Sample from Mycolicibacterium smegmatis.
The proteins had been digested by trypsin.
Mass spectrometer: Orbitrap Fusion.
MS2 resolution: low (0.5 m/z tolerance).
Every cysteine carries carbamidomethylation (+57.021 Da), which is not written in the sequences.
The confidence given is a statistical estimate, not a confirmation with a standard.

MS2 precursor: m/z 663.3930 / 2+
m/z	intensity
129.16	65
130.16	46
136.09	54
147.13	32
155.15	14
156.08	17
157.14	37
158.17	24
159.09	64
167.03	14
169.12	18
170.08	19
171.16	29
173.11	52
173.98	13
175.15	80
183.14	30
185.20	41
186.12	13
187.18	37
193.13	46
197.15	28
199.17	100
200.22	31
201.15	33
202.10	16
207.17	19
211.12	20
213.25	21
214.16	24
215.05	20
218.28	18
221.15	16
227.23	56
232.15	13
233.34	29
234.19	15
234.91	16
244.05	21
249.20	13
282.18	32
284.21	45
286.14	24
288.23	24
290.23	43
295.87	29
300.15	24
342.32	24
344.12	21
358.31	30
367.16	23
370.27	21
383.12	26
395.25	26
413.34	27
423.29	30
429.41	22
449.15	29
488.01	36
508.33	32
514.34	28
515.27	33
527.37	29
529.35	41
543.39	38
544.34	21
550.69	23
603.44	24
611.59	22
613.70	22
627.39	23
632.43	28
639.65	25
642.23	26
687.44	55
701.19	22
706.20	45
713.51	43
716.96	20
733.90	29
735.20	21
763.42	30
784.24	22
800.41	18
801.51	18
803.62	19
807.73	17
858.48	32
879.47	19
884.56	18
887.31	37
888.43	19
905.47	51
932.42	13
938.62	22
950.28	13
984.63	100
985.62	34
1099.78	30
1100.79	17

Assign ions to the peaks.
175.15 y1
288.23 y2
529.35 y5
687.44 y7
800.41 y8
984.63 y10
1099.78 y11
227.23 b2
342.32 b3
157.14 y1-18
508.33 b5-18
199.17 a2
985.62 y10 M+1
1100.79 y11 M+1

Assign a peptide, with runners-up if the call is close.
LLDPSLSAAGILR
How sure: almost certain, 99%
Other candidates: none found

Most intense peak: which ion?
m/z 199.17: a2, the first 2 residues (LL), charge 1+, minus CO.

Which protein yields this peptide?
Patatin (MSMEI_5145, I7GF40), residues 76 to 88.